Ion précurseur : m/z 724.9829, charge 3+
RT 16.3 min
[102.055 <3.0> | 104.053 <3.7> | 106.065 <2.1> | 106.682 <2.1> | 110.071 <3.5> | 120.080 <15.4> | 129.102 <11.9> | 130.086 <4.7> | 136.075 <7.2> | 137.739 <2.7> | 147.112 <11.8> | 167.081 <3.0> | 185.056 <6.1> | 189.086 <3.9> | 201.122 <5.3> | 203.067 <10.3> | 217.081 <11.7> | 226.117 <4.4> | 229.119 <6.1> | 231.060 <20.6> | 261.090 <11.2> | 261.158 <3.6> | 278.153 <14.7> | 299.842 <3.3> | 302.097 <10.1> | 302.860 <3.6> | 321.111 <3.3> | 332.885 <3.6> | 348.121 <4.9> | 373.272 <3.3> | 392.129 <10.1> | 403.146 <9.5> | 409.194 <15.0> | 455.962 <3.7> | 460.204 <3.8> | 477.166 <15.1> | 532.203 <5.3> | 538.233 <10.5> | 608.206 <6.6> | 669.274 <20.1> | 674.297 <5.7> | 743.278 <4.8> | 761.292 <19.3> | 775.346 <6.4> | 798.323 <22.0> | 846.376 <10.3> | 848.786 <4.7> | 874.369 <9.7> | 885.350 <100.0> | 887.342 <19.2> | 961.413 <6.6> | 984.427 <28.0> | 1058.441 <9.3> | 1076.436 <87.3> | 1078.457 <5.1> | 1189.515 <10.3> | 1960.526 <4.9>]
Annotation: {"y1 +K": 147.112, "y2 +M": 278.153, "y3 +M": 409.194, "y4 +E": 538.233, "y5 +M": 669.274, "y6 +E": 798.323, "y7 +S": 885.350, "y8 +V": 984.427, "b2 +DD": 231.060, "b3 +A": 302.097, "b4 +T": 403.146, "b7 +DKD": 761.292, "b8 +L": 874.369, "b9 +S": 961.413, "b10 +D": 1076.436, "b11 +L": 1189.515, "y1-H2O": 129.102, "y1-NH3": 130.086, "b7-H2O": 743.278, "b10-H2O": 1058.441, "a2": 203.067, "a8": 846.376, "int(TD-CO)": 189.086, "int(LS)": 201.122, "int(TD)": 217.081, "int(DL)": 229.119, "int(EM)": 261.090, "int(SEM)": 348.121, "int(MEM)": 392.129, "int(TDKD)": 460.204, "int(SEME)": 477.166, "imm(E)": 102.055, "imm(M)": 104.053}
Peptide call: DDATDKDLSDLVSEMEMMK 0.99
Mods: none | Theoretical neutral mass: 2171.9272 Da | Error: -0.2 ppm | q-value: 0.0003 | Observed mass: 2171.927 Da

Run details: The protein sample was treated with trypsin for digestion. Recorded on Orbitrap Fusion Lumos.